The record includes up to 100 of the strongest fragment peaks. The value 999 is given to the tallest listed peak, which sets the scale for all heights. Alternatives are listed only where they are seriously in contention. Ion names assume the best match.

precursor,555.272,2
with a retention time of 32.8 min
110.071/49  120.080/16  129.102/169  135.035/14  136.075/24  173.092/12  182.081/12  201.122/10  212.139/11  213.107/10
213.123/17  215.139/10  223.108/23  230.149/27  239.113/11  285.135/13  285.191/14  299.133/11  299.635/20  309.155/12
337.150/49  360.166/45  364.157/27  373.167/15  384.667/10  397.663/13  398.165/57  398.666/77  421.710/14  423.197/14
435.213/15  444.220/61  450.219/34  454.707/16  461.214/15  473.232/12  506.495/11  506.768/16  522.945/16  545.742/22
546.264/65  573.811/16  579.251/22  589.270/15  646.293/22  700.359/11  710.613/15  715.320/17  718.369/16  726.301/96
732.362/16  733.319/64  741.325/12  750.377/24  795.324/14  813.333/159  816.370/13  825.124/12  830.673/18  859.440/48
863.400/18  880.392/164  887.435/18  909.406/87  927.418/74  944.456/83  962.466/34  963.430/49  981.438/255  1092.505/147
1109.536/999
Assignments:
y2: 223.108
y3: 360.166
y4: 461.214
y5: 589.270
y6: 646.293
y7: 733.319
y8: 880.392
y9: 981.438
b2: 230.149
b7: 750.377
b8: 887.435
b8 2+: 444.220
b9: 944.456
y7-H2O: 715.320
y9-H2O: 963.430
b2-H2O: 212.139
b2-NH3: 213.123
b7-H2O: 732.362
b8-H2O 2+: 435.213
a8: 859.440
precursor-H2O 2+: 546.264
precursor: 1109.536
H immonium: 110.071
F immonium: 120.080
Proposed sequence: KTFSGQTHGF - near certain, 99%
Mods: none | Calculated monoisotopic mass: 1108.5302 Da | Cleavages seen: 9 of 9 | Protein: Carboxymethylenebutenolidase homolog (CMBL, Q96DG6) | Species: Homo sapiens | Precursor neutral mass: 1108.529 Da | Residues the ladder does not order: none

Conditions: The sample derives from Homo sapiens. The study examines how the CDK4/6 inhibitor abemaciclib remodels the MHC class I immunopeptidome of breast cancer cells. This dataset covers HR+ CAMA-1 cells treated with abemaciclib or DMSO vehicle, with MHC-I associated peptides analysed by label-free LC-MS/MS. Experimental condition: strain: CAMA-1; material: cell line; health: breast adenocarcinoma (HR+); treatment: abemaciclib. The peptides under study were measured in the absence of a protease digestion step. MS used: LTQ FT.